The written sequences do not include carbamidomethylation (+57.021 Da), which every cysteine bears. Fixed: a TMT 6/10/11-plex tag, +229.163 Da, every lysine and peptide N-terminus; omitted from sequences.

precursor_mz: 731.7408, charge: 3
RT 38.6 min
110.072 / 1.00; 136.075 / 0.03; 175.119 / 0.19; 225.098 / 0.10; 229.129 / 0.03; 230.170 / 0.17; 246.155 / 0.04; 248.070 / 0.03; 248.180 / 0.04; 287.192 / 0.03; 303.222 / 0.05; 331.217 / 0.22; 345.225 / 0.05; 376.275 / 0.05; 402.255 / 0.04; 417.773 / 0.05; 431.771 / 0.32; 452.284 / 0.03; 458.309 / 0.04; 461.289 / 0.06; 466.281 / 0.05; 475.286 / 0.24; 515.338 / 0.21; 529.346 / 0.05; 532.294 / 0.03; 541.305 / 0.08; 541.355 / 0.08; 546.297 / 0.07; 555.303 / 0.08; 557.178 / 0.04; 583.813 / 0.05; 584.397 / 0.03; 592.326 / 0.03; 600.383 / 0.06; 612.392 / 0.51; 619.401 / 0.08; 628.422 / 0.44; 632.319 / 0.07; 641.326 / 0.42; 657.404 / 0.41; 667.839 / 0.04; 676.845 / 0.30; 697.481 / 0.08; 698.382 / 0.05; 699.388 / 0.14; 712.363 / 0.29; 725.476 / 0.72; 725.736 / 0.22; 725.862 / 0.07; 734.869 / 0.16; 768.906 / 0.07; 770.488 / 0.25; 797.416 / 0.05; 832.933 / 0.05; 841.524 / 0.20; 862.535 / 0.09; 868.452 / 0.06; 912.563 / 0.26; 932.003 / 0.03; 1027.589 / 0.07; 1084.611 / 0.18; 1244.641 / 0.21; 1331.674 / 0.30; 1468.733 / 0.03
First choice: TPLAIHSCGDAALGAAIVAR, almost certain
Backbone bonds with an ion: 18 of 19; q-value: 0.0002; Observed mass: 2192.201 Da; Order taken from the database: P2-L3
What each peak is: imm(H) 110.072, y1 175.119, int. HS 225.098, y2-NH3 229.129, tag ion 230.170, y2 246.155, int. SC 248.070, a1 303.222, b1 331.217, y3 345.225, b6++ 431.771, y4 458.309, b7-H2O++ 466.281, b7++ 475.286, y5 529.346, b3 541.355, b8-H2O++ 546.297, b8++ 555.303, b9++ 583.813, a4 584.397, y6 600.383, b4 612.392, b10-H2O++ 632.319, b10++ 641.326, y7 657.404, b11-H2O++ 667.839, b11++ 676.845, a5 697.481, b12++ 712.363, b5 725.476, p-H2O+++ 725.736, y15-H2O++ 725.862, y15++ 734.869, b13++ 768.906, y8 770.488, b14++ 797.416, b15++ 832.933, y9 841.524, b6 862.535, b16++ 868.452, y10 912.563, y19++ 932.003, y11 1027.589, y12 1084.611, y13 1244.641, y14 1331.674, y15 1468.733

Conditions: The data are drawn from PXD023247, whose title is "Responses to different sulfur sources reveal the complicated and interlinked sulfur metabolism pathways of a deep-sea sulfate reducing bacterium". Origin (species): Oceanidesulfovibrio marinus. Recorded for this sample: run type: fraction series; strain: CS1; material: cells. The protein sample was treated with trypsin for digestion. Note that the data were acquired on Q Exactive Plus with HCD fragmentation.